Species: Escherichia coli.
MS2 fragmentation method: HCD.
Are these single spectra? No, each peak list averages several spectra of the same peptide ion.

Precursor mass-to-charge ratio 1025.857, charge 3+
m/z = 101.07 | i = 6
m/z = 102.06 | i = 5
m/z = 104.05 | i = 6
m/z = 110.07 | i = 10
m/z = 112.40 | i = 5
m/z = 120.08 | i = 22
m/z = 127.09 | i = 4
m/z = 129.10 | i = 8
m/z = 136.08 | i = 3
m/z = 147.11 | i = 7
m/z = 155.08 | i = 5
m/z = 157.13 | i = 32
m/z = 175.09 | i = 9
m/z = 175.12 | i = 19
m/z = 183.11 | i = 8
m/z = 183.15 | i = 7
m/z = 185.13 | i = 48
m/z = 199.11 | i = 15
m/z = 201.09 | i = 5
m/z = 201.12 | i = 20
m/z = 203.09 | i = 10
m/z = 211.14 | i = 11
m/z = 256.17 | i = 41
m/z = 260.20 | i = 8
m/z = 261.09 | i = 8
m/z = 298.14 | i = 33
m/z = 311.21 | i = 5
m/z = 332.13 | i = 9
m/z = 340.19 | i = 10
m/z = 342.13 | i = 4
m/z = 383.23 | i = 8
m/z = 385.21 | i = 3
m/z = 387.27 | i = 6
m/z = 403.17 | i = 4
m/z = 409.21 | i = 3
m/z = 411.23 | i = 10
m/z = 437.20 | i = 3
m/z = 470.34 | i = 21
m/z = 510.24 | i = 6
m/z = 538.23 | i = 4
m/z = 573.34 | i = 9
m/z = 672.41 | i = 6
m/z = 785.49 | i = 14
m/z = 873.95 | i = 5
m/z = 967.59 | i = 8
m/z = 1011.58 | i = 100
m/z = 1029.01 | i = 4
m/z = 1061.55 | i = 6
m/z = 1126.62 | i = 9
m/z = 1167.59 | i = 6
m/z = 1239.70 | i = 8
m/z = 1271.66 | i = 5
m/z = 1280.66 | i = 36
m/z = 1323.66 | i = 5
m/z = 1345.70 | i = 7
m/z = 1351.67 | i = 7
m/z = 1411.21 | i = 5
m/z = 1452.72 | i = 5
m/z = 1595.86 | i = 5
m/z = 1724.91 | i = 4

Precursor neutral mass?
Result 3074.549 Da; calc: (m/z − 1.00728) × 3.

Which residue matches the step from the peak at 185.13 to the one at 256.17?
The step is 71.04; alanine (A) has residue mass 71.04 and matches it.

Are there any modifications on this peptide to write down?
Yes. Modification list: a sodium ion in place of a proton on D12.

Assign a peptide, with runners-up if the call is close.
ALAMEPEVLLFDEPTSALDPELVGEVLR plus a sodium ion in place of a proton (+21.982 Da), site not determined [99%]

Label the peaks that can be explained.
175.12 y1
387.27 y3
573.34 y5
672.41 y6
785.49 y7
1011.58 y9
1126.62 y10
1239.70 y11
1595.86 y15
1724.91 y16
1061.55 y19(2+)
1280.66 y23(2+)
185.13 b2
256.17 b3
1351.67 b12
1271.66 y23-18(2+)
157.13 a2
1323.66 a12
175.09 int AM-28
199.11 int PT
203.09 int AM
261.09 int ME
332.13 int AME
340.19 int PEL
342.13 int DPE
385.21 int VGEV
102.06 imm(E)
104.05 imm(M)
120.08 imm(F)

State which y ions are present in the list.
y1, y3, y5, y6, y7, y9, y10, y11, y15, y16, y19 and y23.